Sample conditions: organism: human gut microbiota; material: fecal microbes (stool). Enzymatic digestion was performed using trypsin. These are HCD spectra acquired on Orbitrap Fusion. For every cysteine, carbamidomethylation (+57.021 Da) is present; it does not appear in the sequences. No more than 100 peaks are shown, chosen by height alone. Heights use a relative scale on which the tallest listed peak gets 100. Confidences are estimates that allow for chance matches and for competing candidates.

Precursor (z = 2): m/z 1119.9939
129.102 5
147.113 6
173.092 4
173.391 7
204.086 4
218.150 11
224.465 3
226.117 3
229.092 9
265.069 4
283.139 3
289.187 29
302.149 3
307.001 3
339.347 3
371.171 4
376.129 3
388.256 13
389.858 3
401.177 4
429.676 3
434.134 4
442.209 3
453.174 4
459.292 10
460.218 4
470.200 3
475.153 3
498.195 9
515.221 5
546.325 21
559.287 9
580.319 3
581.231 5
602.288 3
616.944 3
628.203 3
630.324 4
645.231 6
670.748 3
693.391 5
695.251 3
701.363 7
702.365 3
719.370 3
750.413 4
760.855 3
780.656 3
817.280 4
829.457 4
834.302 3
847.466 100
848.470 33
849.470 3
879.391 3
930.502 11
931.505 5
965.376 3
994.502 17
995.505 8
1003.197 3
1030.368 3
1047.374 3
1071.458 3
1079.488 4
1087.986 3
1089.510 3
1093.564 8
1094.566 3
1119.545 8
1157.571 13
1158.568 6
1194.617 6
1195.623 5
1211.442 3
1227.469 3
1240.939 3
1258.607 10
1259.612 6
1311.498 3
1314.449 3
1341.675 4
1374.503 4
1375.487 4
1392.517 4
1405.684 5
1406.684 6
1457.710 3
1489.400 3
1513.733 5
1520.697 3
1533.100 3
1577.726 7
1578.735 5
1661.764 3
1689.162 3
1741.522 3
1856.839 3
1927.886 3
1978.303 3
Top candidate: TANNNM[+15.9949]GDFTYM[+15.9949]PGFSAVAAK, very strong, 99%
Monoisotopic mass: 2237.9722 Da; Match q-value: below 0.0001; Neutral mass: 2237.973 Da
Peak identities: 147.113 = y1+ | 218.150 = y2+ | 289.187 = y3+ | 388.256 = y4+ | 459.292 = y5+ | 546.325 = y6+ | 693.391 = y7+ | 750.413 = y8+ | 847.466 = y9+ | 994.502 = y10+ | 1157.571 = y11+ | 1258.607 = y12+ | 1405.684 = y13+ | 1520.697 = y14+ | 760.855 = y14++ | 1577.726 = y15+ | 173.092 = b2+ | 401.177 = b4+ | 515.221 = b5+ | 834.302 = b8+ | 1392.517 = b12+ | 129.102 = y1-H2O+ | 829.457 = y9-H2O+ | 930.502 = y10-CH4SO+ | 1093.564 = y11-CH4SO+ | 1194.617 = y12-CH4SO+ | 1341.675 = y13-CH4SO+ | 1513.733 = y15-CH4SO+ | 498.195 = b5-NH3+ | 645.231 = b6-NH3+ | 817.280 = b8-NH3+ | 1227.469 = b11-H2O+ | 1374.503 = b12-H2O+ | 1375.487 = b12-NH3+ | 1087.986 = precursor-CH4SO++ | 229.092 = internal-NN | 302.149 = internal-PGF | 376.129 = internal-NNM[+15.9949] | 434.134 = internal-NM[+15.9949]GD | 460.218 = internal-PGFSA | 559.287 = internal-PGFSAV | 848.470 = y9+ 13C | 849.470 = y9+ 13C2 | 931.505 = y10-CH4SO+ 13C | 995.505 = y10+ 13C | 1094.566 = y11-CH4SO+ 13C | 1158.568 = y11+ 13C | 1195.623 = y12-CH4SO+ 13C | 1259.612 = y12+ 13C | 1406.684 = y13+ 13C | 1578.735 = y15+ 13C